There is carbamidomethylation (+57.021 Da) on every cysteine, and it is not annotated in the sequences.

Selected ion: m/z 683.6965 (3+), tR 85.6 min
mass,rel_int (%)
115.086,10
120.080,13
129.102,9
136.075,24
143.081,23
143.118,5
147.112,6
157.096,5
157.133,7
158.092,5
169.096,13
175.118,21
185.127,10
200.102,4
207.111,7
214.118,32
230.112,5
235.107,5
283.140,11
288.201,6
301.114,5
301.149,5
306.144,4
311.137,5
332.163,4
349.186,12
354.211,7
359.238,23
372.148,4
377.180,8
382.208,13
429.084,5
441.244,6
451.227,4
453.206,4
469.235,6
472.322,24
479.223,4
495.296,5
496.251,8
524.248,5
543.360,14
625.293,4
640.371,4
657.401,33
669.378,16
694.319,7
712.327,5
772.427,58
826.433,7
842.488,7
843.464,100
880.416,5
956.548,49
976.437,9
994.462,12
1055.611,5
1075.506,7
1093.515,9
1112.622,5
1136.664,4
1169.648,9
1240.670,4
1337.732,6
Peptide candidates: {"AAAYFTSPAGGVIADNAIALR": "99%"}
Modifications: none | Calculated mass: 2048.0691 Da | Precursor error: -0.7 ppm | Explained intensity: 85% | Source protein: HTH La-type RNA-binding domain-containing protein (AXG93_3932s1120, A0A176VHF9) | Taxon: Marchantia polymorpha | Precursor neutral mass: 2048.068 Da
Fragment assignments:
y1 175.118
y2 288.201
y3 359.238
y4 472.322
y5 543.360
y6 657.401
y7 772.427
y8 843.464
y9 956.548
y10 1055.611
y12 1169.648
y14 2+ 669.378
b2 143.081
b3 214.118
b4 377.180
b5 524.248
b6 625.293
b7 712.327
b9 880.416
b11 994.462
y1-NH3 158.092
y6-NH3 640.371
y8-NH3 826.433
b7-H2O 694.319
b12-H2O 1075.506
a2 115.086
a4 349.186
a5 496.251
int(GV-CO) 129.102
int(GV) 157.096
int(IA-CO) 157.133
int(PA) 169.096
int(IA) 185.127
int(AY-CO) 207.111
int(AY) 235.107
int(PAGG) 283.140
int(ADN) 301.114
int(AAY) 306.144
int(YF) 311.137
int(ADNA) 372.148
int(PAGGV) 382.208
immonium F 120.080
immonium Y 136.075

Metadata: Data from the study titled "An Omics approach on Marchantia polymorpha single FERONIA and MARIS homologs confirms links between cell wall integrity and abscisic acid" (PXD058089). The sample was sourced from Marchantia polymorpha. The sample: run type: fraction series; material: thallus with rhizoids; pooled conditions: Tak-1, Tak-2, Mpfer-1, Mpmri-1; extract: strong cation exchange fractionation; fraction: SCX fraction 6. The digestion used trypsin. Run on Q Exactive Plus, fragmented with HCD.